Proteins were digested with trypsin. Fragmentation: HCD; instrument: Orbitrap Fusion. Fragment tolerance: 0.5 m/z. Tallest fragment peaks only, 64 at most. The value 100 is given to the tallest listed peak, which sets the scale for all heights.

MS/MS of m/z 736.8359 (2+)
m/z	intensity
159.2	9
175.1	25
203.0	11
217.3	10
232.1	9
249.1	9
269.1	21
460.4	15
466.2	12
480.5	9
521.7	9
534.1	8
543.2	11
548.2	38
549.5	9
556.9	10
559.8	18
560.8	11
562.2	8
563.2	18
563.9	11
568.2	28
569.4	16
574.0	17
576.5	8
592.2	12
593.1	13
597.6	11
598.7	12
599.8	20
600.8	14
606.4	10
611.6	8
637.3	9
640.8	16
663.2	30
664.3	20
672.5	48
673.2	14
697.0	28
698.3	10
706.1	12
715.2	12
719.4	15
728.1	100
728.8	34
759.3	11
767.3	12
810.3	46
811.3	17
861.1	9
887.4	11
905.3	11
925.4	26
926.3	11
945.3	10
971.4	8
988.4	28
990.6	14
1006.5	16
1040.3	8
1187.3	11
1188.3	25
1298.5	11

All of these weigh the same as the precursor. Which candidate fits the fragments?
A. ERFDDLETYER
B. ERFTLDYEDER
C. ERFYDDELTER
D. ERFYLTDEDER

ERFDDLETYER, labeled A. Matched ions (b and y): 13 for A, 8 for B, 5 for C and 9 for D.

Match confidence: secure, 99%
Assigned peaks: y1 at 175.1, y4 at 568.2, y6 at 810.3, y7 at 925.4, y8 at 1040.3, y10^2 at 672.5, b4 at 548.2, b5 at 663.2, b7 at 905.3, b8 at 1006.5, b10 at 1298.5, b2-NH3 at 269.1, b6-NH3 at 759.3, b7-H2O at 887.4, b8-H2O at 988.4, prec-H2O^2 at 728.1, y6 iso1 at 811.3, y7 iso1 at 926.3